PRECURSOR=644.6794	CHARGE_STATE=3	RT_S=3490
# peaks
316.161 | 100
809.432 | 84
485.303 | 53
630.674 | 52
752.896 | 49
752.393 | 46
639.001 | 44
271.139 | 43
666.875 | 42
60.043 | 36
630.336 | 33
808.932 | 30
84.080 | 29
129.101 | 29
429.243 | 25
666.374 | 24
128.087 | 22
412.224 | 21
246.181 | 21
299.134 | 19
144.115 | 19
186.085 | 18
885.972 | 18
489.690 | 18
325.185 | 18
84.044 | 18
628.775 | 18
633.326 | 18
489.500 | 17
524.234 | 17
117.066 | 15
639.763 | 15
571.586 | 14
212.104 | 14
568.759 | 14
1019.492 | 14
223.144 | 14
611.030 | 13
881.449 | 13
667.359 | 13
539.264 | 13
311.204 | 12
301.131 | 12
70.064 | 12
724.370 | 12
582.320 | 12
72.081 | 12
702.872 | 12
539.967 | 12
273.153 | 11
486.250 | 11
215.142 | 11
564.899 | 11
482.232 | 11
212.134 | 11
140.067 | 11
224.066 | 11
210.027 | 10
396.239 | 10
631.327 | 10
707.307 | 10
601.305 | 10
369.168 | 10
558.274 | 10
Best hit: SGK(+43.01)IGDPVEHGVIDPAAVK
Posterior probability: 35%
Peak assignments: imm. S (60.043) | imm. P (70.064) | imm. V (72.081) | imm. E-H2O (84.044) | imm. K-NH3 (84.080) | a2 (117.066) | y1-H2O (129.101) | y2 (246.181) | b3-NH3 (299.134) | b3 (316.161) | b4-NH3 (412.224) | b4 (429.243) | y5 (485.303) | y6-H2O (582.320) | b6 (601.305) | precursor-NH3+++ (639.001) | y13++ (666.374) | b14++ (724.370) | y15++ (752.393) | y15++ isotope (752.896) | y16++ (808.932) | y17-NH3++ (885.972)

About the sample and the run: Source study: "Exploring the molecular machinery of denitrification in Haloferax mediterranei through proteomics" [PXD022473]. Organism(s): Haloferax mediterranei ATCC 33500. Sample conditions: strain: R-4 (ATCC 33500); material: membrane fraction (detergent micelles); genotype: wild type; treatment: anaerobic with 50 mM nitrate (denitrifying); time: 6 days anaerobic incubation; medium: 20% salt water with 0.5% yeast extract; extract: Triton X-100 solubilised membrane proteins; method: reversed-phase peptide LC, positive ESI QTOF, Auto MS/MS. Protease used: trypsin. Precursors were fragmented using CID.